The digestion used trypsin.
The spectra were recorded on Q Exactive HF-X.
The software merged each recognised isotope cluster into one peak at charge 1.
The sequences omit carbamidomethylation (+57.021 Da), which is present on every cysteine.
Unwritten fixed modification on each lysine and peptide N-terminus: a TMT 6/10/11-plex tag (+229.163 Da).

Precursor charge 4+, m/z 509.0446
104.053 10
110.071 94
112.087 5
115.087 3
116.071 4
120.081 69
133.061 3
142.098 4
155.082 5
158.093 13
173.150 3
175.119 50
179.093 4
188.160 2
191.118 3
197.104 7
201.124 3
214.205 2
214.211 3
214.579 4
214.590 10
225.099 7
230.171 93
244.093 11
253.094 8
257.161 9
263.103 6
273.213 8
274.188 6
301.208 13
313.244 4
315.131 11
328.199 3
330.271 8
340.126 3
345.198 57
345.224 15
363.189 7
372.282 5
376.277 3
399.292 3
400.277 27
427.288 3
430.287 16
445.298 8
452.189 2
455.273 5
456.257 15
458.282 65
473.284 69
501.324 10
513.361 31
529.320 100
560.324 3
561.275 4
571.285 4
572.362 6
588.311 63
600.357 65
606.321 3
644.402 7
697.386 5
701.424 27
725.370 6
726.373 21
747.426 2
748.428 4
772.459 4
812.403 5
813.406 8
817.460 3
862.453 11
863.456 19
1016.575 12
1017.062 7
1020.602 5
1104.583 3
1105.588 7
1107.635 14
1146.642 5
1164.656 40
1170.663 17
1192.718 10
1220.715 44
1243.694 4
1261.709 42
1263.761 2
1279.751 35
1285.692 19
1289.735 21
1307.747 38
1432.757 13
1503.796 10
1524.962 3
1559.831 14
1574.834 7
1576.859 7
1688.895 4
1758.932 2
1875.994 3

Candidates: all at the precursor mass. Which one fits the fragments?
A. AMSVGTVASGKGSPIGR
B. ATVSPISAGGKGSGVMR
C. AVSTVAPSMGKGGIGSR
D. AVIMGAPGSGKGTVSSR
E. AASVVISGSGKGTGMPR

D, which is AVIMGAPGSGKGTVSSR. b and y ion matches: 4 for A, 4 for B, 4 for C, 12 for D and 3 for E.

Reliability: 0.99
Fragment matches: 175.119 y1+; 606.321 y6+; 1020.602 y8+; 1107.635 y9+; 1164.656 y10+; 1261.709 y11+; 301.208 b1+; 400.277 b2+; 513.361 b3+; 644.402 b4+; 701.424 b5+; 772.459 b6+; 158.093 y1-NH3+; 588.311 y6-H2O+; 473.284 y7-H2O++; 1146.642 y10-H2O+; 1243.694 y11-H2O+; 273.213 a1+; 372.282 a2+; 104.053 immonium M; 112.087 immonium R-NH3; 230.171 intact tag